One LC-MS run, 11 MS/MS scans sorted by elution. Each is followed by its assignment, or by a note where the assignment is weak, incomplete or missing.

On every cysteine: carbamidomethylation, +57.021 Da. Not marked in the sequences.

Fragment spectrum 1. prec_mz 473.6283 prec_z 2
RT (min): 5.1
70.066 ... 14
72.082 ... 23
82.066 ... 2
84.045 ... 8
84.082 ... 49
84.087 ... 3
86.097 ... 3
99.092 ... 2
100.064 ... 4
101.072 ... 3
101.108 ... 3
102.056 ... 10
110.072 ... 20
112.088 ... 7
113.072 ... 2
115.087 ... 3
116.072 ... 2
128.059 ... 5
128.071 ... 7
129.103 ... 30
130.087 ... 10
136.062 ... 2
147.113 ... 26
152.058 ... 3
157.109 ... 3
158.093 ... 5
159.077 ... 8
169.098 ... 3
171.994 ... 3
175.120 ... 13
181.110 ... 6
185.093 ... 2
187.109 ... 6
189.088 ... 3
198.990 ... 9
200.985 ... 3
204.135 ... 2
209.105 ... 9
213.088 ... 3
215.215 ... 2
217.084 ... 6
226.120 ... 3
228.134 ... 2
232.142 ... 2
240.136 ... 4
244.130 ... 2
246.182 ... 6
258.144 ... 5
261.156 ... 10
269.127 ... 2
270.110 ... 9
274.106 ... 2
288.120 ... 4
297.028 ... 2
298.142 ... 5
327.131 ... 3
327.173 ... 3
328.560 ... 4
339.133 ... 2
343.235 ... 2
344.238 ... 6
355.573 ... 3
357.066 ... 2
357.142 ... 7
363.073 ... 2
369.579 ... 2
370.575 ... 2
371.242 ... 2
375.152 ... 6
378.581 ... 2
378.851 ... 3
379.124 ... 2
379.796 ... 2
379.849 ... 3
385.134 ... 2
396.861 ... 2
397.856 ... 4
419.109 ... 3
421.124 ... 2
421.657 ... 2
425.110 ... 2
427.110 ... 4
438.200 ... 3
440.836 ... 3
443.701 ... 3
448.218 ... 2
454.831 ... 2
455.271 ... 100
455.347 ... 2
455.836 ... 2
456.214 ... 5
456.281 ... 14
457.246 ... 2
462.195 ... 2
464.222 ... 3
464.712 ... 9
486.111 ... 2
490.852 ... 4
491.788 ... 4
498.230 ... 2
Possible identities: no reliable match

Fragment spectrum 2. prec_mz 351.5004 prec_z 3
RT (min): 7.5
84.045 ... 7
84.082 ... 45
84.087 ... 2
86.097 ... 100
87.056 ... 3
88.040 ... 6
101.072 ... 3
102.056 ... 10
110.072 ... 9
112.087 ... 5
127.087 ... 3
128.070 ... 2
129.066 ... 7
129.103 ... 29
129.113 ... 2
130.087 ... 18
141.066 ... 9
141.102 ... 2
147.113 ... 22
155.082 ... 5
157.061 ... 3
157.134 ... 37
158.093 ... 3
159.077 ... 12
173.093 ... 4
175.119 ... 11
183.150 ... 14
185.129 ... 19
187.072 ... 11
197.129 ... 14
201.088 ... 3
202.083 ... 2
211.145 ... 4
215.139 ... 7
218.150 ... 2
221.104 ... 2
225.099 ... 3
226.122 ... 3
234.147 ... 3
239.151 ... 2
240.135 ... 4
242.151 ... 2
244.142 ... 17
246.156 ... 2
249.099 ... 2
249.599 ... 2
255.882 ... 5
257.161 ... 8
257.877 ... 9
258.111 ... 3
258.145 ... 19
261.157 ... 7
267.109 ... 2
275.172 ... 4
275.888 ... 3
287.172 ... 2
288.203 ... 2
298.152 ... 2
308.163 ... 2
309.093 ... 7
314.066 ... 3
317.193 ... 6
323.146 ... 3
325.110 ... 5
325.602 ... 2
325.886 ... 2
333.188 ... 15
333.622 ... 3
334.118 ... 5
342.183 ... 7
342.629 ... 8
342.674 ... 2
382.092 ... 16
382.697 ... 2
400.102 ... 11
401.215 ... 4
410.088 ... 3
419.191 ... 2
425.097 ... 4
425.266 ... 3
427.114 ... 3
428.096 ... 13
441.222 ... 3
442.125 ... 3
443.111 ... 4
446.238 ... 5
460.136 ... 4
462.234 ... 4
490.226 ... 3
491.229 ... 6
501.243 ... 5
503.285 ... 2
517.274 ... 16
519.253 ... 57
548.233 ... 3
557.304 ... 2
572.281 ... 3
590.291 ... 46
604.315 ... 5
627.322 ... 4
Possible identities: {"SNSHSDHIR": "70%", "something unlisted": "30%"}
Fragment assignments:
mz,ion
86.097,imm. L/I
175.119,y1
110.072,imm. H
88.040,imm. D
112.087,imm. R-NH3
627.322,y5
425.266,y3
158.093,y1-NH3
87.056,imm. N
288.203,y2
129.113,imm. R
382.697,y6++
202.083,b2

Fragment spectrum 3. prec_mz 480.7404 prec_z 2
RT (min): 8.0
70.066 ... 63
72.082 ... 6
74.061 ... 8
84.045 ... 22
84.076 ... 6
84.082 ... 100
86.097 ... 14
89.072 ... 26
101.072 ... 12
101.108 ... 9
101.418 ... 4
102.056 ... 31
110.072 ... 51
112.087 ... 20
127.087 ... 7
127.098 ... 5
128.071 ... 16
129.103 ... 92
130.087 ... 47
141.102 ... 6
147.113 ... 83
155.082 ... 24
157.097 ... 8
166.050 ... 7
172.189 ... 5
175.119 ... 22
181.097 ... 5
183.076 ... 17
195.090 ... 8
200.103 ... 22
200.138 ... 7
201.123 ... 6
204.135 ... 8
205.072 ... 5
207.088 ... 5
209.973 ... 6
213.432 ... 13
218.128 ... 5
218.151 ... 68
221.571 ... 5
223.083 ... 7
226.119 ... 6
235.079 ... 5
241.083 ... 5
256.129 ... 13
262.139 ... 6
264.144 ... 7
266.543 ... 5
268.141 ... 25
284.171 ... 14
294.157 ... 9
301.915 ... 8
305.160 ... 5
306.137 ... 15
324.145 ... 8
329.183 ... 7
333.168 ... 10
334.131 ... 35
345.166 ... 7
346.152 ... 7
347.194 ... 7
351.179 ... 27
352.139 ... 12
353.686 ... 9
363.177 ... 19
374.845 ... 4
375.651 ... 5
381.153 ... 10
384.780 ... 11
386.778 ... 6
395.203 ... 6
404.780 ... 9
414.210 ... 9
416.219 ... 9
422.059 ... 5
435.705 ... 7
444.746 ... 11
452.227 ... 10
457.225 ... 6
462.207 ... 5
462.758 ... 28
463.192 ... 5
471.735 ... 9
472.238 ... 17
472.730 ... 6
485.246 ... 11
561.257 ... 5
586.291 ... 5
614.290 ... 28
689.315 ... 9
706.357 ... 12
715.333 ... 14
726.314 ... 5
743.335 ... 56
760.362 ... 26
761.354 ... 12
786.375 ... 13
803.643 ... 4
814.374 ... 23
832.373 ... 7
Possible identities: no confident match

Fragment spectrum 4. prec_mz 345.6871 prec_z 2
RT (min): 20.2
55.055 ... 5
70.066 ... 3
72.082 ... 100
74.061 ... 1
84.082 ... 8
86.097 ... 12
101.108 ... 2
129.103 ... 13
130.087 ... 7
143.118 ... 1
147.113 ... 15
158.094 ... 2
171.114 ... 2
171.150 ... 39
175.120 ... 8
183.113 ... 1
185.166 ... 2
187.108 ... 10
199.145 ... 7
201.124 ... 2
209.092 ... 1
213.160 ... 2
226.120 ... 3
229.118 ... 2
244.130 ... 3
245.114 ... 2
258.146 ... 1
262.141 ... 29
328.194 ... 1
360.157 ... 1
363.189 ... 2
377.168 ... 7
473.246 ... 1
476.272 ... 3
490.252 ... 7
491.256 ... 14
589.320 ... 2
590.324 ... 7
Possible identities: unassigned

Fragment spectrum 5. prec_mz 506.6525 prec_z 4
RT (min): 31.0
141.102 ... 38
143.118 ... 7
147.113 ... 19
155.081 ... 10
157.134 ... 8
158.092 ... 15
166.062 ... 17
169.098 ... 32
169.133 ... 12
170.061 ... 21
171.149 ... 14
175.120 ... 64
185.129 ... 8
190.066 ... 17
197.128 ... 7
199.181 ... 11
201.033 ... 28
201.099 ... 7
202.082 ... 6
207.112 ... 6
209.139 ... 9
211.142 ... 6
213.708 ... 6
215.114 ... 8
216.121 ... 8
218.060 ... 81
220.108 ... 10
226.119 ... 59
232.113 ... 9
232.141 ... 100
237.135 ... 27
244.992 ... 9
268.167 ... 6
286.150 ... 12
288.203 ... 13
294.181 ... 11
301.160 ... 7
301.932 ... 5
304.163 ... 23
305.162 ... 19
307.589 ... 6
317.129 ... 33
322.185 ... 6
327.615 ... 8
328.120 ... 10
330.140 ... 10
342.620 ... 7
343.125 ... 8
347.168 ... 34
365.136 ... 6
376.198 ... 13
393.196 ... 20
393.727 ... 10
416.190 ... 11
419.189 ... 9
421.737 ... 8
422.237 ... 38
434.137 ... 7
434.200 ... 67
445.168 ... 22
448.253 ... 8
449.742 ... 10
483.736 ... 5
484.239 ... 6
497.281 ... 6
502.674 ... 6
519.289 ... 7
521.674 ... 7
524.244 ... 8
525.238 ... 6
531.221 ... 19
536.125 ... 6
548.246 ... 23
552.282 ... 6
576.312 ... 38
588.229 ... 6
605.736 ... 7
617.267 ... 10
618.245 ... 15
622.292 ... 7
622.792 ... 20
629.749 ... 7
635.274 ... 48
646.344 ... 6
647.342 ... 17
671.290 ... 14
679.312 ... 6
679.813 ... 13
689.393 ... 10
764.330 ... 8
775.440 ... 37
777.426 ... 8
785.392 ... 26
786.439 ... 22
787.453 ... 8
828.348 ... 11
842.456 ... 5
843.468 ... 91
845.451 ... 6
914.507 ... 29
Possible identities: unidentified

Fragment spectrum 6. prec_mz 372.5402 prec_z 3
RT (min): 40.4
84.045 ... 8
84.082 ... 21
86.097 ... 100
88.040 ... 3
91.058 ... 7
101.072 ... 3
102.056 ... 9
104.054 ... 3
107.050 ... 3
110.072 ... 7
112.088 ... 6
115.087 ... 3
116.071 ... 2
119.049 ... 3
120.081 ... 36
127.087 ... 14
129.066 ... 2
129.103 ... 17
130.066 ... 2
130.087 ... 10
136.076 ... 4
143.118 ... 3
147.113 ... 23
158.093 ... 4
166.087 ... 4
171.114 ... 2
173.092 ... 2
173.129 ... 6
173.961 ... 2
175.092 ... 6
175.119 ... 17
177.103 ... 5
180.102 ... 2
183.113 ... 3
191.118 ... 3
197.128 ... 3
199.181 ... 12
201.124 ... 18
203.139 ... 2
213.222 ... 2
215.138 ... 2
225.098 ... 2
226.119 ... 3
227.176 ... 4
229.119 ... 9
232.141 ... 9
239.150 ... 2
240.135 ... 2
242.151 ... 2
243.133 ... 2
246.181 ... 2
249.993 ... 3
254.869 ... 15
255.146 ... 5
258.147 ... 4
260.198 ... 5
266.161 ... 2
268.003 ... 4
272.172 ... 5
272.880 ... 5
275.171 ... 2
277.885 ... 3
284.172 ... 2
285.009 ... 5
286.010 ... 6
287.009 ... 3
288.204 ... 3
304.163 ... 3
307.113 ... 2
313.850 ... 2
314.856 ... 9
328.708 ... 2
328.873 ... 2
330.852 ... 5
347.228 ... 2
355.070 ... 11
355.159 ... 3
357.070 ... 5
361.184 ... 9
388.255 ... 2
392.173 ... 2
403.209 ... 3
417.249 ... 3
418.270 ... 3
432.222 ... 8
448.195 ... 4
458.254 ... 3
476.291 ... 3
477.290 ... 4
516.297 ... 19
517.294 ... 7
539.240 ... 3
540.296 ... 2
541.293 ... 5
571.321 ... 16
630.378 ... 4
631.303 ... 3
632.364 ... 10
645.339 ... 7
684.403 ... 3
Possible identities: no reliable match

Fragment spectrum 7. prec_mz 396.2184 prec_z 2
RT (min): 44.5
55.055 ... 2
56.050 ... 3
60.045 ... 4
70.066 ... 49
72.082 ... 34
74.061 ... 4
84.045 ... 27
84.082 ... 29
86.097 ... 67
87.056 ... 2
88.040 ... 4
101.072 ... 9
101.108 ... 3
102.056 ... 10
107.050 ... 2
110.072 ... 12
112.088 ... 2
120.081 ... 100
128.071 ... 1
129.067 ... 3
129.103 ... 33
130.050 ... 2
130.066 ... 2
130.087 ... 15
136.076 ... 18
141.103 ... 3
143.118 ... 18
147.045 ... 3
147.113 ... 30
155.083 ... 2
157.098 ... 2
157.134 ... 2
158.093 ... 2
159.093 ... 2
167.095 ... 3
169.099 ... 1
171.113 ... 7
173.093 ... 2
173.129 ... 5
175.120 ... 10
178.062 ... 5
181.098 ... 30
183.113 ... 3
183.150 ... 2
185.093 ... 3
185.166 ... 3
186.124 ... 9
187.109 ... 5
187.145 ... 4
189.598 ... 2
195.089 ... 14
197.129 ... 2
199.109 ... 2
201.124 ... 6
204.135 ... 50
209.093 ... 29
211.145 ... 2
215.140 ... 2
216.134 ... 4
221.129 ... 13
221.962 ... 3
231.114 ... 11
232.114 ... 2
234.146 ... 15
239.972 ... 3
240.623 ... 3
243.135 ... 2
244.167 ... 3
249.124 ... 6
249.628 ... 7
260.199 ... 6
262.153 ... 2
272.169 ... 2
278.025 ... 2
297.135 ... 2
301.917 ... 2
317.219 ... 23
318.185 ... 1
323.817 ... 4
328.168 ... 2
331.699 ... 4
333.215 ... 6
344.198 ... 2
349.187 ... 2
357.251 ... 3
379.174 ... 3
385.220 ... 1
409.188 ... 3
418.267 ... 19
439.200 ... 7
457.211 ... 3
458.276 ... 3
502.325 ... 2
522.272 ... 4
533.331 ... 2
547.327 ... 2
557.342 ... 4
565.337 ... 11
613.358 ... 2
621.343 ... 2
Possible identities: {"EPFTLGK": "95%"}
Intensity explained: 66%; From protein: Lymphocyte cytosolic protein 2 (LCP2, Q13094)
Fragment assignments:
mz,ion
120.081,imm. F
86.097,imm. L/I
204.135,y2
70.066,imm. P
129.103,y1-H2O
147.113,y1
84.082,imm. K-NH3
209.093,b2-H2O
84.045,imm. E-H2O
317.219,y3
418.267,y4
143.118,int(LG-CO)
130.087,y1-NH3
221.129,int(FT-CO)
231.114,int(FT-H2O)
565.337,y5
102.056,a1
186.124,y2-H2O
171.113,int(LG)
201.124,y4-NH3++
249.124,int(FT)
187.109,y2-NH3
74.061,imm. T
187.145,int(TL-CO)
331.699,y6++
457.211,b4-H2O
101.108,imm. K
199.109,a2
547.327,y5-H2O
215.140,int(TL)
232.114,int(FT-H2O) M+1
197.129,int(TL-H2O)

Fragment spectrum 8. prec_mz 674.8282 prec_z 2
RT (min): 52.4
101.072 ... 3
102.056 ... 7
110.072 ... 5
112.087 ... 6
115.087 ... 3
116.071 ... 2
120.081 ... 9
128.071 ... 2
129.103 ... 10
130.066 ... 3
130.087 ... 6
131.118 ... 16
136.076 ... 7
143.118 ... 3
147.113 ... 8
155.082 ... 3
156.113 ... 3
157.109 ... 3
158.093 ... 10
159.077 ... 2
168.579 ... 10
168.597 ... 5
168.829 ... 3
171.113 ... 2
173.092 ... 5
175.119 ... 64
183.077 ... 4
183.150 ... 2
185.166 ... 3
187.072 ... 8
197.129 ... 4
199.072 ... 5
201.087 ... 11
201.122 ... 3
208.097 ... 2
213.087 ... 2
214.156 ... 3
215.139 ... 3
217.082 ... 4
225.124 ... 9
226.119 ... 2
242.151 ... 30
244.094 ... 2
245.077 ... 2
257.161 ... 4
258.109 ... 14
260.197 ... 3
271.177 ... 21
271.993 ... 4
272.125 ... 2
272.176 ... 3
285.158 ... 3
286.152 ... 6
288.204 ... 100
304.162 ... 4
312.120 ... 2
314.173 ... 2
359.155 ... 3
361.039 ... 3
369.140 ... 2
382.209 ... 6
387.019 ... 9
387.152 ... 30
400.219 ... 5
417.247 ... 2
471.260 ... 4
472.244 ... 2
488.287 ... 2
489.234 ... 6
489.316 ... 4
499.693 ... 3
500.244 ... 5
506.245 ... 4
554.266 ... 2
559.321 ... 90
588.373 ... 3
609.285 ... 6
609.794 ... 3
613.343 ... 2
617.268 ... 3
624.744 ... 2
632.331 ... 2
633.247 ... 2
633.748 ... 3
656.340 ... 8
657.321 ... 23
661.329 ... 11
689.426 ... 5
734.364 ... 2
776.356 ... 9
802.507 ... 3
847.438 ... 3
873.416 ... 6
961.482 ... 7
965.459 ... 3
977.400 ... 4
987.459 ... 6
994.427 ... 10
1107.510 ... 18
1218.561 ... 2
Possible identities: unknown

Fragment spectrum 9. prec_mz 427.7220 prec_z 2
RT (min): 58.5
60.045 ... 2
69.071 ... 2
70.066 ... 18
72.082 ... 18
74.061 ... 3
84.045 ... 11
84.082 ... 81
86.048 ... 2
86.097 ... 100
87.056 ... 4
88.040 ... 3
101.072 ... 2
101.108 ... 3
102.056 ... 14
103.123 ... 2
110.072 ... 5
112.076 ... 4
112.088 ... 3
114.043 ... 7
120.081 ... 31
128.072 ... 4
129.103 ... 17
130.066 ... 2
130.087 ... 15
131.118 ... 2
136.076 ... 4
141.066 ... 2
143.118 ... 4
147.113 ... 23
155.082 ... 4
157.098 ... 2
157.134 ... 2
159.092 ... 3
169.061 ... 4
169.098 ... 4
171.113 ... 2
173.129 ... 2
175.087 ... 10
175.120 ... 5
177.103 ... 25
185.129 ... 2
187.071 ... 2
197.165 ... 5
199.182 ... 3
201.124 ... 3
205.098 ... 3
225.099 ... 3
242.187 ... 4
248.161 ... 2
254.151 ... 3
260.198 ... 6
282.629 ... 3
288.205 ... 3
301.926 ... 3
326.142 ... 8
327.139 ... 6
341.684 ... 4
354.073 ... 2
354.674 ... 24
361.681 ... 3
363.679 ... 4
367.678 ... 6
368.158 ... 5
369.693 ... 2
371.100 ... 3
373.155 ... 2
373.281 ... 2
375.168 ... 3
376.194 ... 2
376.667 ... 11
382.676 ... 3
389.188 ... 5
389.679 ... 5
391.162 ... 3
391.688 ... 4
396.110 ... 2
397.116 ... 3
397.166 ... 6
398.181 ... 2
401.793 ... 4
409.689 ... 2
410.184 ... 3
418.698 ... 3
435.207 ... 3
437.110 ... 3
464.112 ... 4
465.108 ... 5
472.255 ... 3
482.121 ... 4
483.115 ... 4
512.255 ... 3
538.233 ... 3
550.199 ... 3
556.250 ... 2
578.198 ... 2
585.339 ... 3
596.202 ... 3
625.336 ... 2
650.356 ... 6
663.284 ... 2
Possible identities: unidentified

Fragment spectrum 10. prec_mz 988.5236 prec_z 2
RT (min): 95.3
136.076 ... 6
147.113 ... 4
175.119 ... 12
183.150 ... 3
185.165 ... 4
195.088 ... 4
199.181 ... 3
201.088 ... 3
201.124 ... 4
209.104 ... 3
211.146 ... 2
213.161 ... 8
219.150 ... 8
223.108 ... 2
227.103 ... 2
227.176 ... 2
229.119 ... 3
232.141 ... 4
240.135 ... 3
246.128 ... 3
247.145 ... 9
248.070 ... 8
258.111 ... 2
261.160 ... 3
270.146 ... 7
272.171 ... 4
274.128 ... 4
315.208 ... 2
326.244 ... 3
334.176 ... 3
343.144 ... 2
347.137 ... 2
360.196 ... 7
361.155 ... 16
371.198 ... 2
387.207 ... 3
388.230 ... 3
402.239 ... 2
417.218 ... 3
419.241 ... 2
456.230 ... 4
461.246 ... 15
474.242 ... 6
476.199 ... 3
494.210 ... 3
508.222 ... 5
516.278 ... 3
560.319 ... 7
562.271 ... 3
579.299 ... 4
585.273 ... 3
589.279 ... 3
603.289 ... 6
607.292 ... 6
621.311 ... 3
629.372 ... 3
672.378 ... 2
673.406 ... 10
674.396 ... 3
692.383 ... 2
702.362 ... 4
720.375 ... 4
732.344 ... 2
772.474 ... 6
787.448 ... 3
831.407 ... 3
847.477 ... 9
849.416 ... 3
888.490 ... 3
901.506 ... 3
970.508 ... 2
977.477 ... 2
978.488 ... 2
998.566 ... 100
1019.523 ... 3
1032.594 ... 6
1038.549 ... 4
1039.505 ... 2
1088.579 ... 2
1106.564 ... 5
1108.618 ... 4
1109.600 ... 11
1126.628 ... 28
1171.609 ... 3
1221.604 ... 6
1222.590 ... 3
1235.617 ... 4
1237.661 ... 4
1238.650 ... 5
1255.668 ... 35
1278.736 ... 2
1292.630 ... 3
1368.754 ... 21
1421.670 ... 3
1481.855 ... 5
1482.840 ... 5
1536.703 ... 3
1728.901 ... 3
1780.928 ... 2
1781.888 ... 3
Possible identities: not identified

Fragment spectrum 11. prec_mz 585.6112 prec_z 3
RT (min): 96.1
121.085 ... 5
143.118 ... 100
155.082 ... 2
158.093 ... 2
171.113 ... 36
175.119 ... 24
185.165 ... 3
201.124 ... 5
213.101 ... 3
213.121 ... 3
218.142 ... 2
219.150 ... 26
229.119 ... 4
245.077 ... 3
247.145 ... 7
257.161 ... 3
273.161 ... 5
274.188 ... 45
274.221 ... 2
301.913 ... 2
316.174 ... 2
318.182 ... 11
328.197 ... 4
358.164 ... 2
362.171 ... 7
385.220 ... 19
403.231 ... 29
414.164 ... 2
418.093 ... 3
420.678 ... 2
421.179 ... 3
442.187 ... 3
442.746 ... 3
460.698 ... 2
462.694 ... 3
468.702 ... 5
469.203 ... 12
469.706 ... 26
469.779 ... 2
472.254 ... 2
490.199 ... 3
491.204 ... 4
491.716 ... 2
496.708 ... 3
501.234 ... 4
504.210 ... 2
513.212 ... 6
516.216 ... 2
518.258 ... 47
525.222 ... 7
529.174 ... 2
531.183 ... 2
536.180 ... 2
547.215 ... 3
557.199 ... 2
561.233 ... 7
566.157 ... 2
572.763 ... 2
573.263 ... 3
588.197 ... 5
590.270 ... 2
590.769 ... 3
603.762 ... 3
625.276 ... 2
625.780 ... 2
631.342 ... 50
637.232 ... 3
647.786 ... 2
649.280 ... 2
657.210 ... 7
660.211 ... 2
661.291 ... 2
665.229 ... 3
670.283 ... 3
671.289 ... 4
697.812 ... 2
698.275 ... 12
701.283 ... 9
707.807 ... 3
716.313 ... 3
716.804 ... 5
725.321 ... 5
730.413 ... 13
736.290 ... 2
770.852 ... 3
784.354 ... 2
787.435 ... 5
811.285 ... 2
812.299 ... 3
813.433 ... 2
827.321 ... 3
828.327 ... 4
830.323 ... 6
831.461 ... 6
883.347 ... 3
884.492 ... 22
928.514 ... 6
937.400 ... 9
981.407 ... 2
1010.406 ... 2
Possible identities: no confident match

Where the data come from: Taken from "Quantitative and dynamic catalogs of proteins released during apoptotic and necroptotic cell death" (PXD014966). The sample was taken from Homo sapiens. Experimental condition: time: 7 h; method: label-free. The digest was prepared with trypsin. Spectra were acquired by HCD fragmentation.